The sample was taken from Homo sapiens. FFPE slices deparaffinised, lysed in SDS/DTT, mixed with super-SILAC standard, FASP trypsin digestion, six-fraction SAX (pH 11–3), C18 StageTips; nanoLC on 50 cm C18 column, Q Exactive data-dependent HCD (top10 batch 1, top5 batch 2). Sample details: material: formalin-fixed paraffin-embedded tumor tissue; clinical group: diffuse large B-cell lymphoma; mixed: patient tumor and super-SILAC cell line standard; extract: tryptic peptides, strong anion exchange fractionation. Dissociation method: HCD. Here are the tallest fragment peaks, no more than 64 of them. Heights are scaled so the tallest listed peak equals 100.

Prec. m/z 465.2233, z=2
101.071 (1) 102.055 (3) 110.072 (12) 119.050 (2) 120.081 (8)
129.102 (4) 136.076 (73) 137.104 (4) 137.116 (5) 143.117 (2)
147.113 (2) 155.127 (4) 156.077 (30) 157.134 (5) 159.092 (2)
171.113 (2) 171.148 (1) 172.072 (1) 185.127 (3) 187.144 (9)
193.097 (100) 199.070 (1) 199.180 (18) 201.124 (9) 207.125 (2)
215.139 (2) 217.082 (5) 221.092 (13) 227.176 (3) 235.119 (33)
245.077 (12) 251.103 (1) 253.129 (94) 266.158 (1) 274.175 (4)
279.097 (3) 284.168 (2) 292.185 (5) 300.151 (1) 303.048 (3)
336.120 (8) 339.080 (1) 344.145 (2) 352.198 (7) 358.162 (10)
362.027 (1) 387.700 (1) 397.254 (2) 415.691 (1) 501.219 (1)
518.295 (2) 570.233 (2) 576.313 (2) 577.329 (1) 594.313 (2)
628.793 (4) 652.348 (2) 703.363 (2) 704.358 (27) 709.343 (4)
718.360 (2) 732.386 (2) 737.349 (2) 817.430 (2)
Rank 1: GYDELVPH
How sure: 95%
PTMs: none; Elemental formula: C42H60N10O14; Explained intensity: 70%; Bond coverage: 5 of 7; Species: Homo sapiens; Observed mass: 928.432 Da; Order not shown by the fragments: G1-Y2, E4-L5
What each peak is:
102.055 → imm E
110.072 → imm H
136.076 → imm Y
156.077 → y1
193.097 → a2
217.082 → int DE-CO
221.092 → b2
235.119 → y2-H2O
245.077 → int DE
251.103 → int YD-CO
253.129 → y2
279.097 → int YD
336.120 → b3
352.198 → y3
358.162 → int DEL
576.313 → y5-H2O